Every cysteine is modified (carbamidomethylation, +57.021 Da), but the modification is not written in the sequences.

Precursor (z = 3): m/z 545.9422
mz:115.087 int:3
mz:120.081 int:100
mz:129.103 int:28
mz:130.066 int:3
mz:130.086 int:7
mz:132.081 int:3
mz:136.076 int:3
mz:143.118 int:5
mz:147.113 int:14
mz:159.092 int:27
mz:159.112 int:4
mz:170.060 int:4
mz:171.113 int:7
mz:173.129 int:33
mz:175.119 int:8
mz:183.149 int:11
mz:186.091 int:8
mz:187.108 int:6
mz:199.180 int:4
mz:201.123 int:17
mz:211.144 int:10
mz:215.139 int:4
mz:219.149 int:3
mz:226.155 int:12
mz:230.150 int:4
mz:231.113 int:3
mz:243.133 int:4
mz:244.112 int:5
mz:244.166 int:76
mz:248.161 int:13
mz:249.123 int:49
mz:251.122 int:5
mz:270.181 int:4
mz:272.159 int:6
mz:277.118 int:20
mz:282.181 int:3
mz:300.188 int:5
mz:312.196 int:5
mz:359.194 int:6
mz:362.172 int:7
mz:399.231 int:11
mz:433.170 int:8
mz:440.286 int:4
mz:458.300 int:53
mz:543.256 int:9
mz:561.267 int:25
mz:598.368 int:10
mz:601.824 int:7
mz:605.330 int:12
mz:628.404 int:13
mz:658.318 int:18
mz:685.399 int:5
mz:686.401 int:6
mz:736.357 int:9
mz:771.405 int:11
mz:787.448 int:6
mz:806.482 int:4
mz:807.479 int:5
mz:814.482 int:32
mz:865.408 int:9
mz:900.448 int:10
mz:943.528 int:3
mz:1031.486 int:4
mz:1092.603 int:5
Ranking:
  KPGYDPLEMFVDPK [confident]
Modified residues: none
Molecular formula: C76H114N16O22S
Error: +2.0 ppm
Matched intensity: 44%
Bond coverage: 9 of 13
From protein: Type I phosphodiesterase/nucleotide pyrophosphatase family protein (MXAN_4303, Q1D4E5)
Residues: 366-379
Protein's organism: Myxococcus xanthus
Residues the ladder does not order: K1-P2, G3-D5, F10-V11
Explained peaks: 120.081 imm F; 129.103 y1-H2O; 130.086 y1-NH3; 136.076 imm Y; 147.113 y1; 226.155 b2; 244.166 y2; 359.194 y3; 362.172 int FVD; 433.170 int PGYD; 543.256 b5-H2O; 561.267 b5; 605.330 y5; 658.318 b6; 771.405 b7; 865.408 y7; 900.448 b8; 1031.486 b9

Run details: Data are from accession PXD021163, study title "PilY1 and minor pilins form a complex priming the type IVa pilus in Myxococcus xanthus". Taxonomy: Myxococcus xanthus DK 1622. Sample conditions: strain: DK1622 derivative. Proteins were proteolysed with trypsin. Acquisition instrument: Q Exactive.